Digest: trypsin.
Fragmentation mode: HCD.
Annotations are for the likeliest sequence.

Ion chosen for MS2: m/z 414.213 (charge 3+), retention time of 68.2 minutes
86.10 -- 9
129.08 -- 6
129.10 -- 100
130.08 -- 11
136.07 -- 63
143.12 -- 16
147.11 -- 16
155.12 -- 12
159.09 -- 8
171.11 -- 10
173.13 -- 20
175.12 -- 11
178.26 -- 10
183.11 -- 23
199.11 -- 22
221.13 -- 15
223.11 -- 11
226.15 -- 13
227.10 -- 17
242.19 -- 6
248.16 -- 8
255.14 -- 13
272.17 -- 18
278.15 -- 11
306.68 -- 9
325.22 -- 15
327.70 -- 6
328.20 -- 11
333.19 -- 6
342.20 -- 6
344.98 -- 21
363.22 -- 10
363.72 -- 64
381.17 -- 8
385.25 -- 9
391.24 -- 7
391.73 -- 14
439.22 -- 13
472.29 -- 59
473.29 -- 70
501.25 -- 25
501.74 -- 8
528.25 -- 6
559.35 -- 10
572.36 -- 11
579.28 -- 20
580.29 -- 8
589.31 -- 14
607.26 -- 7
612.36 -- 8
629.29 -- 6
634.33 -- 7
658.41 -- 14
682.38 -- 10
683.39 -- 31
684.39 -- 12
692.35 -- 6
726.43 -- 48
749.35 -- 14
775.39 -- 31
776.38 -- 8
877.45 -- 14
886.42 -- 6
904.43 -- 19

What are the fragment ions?
y1: 147.11
y2: 278.15
y3: 391.24
y6: 749.35
y7: 877.45
y7++: 439.22
y1-H2O: 129.10
y1-NH3: 130.08
a2: 223.11
imm L/I: 86.10
imm Y: 136.07

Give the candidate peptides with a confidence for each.
YSLKDNEIMK
Match probability: 99%
Close rivals: none in contention

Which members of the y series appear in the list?
y1, y2, y3, y6 and y7.

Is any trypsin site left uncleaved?
Missed cleavages: 1; C-terminal to K4.

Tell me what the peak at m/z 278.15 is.
The ion at m/z 278.15 is y2, corresponding to the last 2 residues (MK), charge 1+.